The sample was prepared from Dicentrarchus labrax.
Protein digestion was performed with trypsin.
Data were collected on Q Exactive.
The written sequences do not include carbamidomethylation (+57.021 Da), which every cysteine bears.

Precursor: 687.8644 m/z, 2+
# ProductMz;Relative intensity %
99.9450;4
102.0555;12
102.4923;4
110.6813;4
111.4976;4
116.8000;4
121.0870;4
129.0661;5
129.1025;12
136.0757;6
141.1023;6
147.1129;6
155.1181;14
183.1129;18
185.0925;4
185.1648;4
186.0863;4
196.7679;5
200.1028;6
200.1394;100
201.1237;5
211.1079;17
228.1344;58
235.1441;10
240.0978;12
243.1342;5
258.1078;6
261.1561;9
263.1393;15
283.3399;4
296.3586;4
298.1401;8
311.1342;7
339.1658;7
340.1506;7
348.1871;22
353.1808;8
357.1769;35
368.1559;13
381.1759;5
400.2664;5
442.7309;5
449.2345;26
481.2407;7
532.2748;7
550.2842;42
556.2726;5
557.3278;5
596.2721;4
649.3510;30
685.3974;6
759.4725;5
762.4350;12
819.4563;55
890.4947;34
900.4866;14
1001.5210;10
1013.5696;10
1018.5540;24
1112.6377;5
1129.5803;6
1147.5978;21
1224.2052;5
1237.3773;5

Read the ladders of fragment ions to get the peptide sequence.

A precursor at m/z 687.8644 with charge 2+ means a neutral mass of 1373.714 Da.

The y series is read from the C-terminus and starts from water plus a proton (19.018):
y1 147.1129: +128.0951 = K
y2 261.1561: +114.0432 = N
y3 348.1871: +87.0310 = S
y4 449.2345: +101.0474 = T
y5 550.2842: +101.0497 = T
y6 649.3510: +99.0668 = V
y7 762.4350: +113.0840 = L/I
y8 819.4563: +57.0213 = G
y9 890.4947: +71.0384 = A
y10 1018.5540: +128.0593 = Q
y11 1147.5978: +129.0438 = E
Step from the final y ion to the whole peptide (MH+): 227.12 = tentatively A + R, or L/I + N, or Q + V, order unknown

From the N-terminus, the b series, with one proton (1.007) as its origin:
b2 228.1344: +227.1271 = tentatively A + R, or L/I + N, or Q + V, order unknown
b3 357.1769: +129.0425 = E
b5 556.2726: +199.0957 = tentatively A + Q, order unknown

These steps get as far as {227.1271}EQAGLVTTSNK, leaving the gaps open. Each L may be isoleucine.

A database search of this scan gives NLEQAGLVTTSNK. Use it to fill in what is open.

227.1271 Da is NL, whose residues add up to 227.127.
Calculated mass 1373.715 Da; observed 1373.714 Da.

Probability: 0.99
Fragment assignments: immonium E (102.0555), int. AG (129.0661), y1-18 (129.1025), y1 (147.1129), int. VT-18 (183.1129), int. QA (200.1028), a2 (200.1394), int. VT (201.1237), b2-17 (211.1079), b2 (228.1344), int. EQ-18 (240.0978), int. LE (243.1342), int. EQ (258.1078), y2 (261.1561), b3-18 (339.1658), b3-17 (340.1506), y3 (348.1871), b3 (357.1769), y4 (449.2345), y5-18 (532.2748), y5 (550.2842), b5 (556.2726), b6-17 (596.2721), y6 (649.3510), y7 (762.4350), y8 (819.4563), y9 (890.4947), y10-17 (1001.5210), y10 (1018.5540), y11-18 (1129.5803), y11 (1147.5978)